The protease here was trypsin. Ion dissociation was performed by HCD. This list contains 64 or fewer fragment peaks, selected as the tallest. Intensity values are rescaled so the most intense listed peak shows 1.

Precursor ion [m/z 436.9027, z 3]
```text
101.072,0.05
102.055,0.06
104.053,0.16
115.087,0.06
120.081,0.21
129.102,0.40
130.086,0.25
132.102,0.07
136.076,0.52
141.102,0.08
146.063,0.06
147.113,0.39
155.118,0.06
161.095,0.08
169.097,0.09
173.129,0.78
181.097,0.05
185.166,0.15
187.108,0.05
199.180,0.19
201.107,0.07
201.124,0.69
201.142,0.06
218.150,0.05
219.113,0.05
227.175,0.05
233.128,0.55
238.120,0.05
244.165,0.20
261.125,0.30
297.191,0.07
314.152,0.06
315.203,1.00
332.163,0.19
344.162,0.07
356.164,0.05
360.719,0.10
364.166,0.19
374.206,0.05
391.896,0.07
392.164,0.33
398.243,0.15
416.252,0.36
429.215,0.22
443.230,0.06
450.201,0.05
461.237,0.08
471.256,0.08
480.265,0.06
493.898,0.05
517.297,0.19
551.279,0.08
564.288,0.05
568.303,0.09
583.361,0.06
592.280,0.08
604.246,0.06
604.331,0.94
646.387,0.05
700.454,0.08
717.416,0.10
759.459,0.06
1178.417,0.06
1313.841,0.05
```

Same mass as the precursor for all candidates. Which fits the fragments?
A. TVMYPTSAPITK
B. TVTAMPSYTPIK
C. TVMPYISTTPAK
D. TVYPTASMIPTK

Best fit: C
The number of matched b and y ions is 6 for A, 3 for B, 11 for C and 5 for D.

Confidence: 0.99
Interpreted peaks: {"104.053": "M immonium", "129.102": "y1-H2O", "130.086": "y1-NH3", "136.076": "Y immonium", "141.102": "int. PA-CO", "147.113": "y1", "169.097": "int. PA", "173.129": "a2", "201.124": "b2", "218.150": "y2", "233.128": "int. PY-CO", "261.125": "int. PY", "297.191": "y3-H2O", "314.152": "b3-H2O", "315.203": "y3", "332.163": "b3", "374.206": "int. PYI", "392.164": "int. MPY", "398.243": "y4-H2O", "416.252": "y4", "429.215": "b4", "461.237": "int. PYIS", "480.265": "y9-H2O++", "517.297": "y5", "564.288": "a5", "592.280": "b5", "604.331": "y6", "717.416": "y7"}